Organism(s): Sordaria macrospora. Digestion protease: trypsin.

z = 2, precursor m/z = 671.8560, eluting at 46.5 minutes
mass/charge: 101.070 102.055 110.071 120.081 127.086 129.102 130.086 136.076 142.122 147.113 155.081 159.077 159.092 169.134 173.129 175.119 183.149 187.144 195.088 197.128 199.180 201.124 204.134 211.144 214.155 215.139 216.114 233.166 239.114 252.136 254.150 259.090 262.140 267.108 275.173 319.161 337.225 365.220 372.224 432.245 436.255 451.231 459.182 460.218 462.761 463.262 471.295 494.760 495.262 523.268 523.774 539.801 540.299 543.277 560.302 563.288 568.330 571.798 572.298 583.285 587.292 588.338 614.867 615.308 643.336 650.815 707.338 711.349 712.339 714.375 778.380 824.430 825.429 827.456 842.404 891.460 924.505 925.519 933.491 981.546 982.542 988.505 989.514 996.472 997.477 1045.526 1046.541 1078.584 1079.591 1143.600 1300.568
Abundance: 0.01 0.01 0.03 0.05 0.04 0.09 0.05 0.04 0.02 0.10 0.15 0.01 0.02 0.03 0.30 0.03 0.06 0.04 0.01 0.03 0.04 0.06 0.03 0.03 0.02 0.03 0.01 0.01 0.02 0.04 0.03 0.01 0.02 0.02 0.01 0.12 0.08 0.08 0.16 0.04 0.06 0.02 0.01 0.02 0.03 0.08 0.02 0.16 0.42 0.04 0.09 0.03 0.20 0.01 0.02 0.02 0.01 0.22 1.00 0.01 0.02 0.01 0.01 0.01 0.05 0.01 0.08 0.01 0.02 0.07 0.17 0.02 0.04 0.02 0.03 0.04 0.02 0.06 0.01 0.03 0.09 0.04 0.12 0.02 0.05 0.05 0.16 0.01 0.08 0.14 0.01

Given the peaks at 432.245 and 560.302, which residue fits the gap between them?
The residue mass of glutamine (Q) is 128.059, which matches the gap of 128.057.

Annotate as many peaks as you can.
* 147.113 = y_1
* 262.140 = y_2
* 319.161 = y_3
* 432.245 = y_4
* 560.302 = y_5
* 707.338 = y_6
* 778.380 = y_7
* 891.460 = y_8
* 988.505 = y_9
* 494.760 = y_9^2
* 1045.526 = y_10
* 523.268 = y_10^2
* 571.798 = y_11^2
* 201.124 = b_2
* 129.102 = y_1-H2O
* 130.086 = y_1-NH3
* 543.277 = y_5-NH3
* 643.336 = y_6-CH4SO
* 714.375 = y_7-CH4SO
* 827.456 = y_8-CH4SO
* 462.761 = y_9-CH4SO^2
* 1078.584 = y_11-CH4SO
* 539.801 = y_11-CH4SO^2
* 563.288 = y_11-NH3^2
* 173.129 = a_2
* 252.136 = internal PGP
* 365.220 = internal IPGP
* 436.255 = internal PGPLA
* 460.218 = internal LAM[+15.9949]Q
* 101.070 = Q immonium

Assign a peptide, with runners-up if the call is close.
SIPGPLAM[+15.9949]QIGDK
How sure: confident, 99%

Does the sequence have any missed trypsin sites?
Count: 0.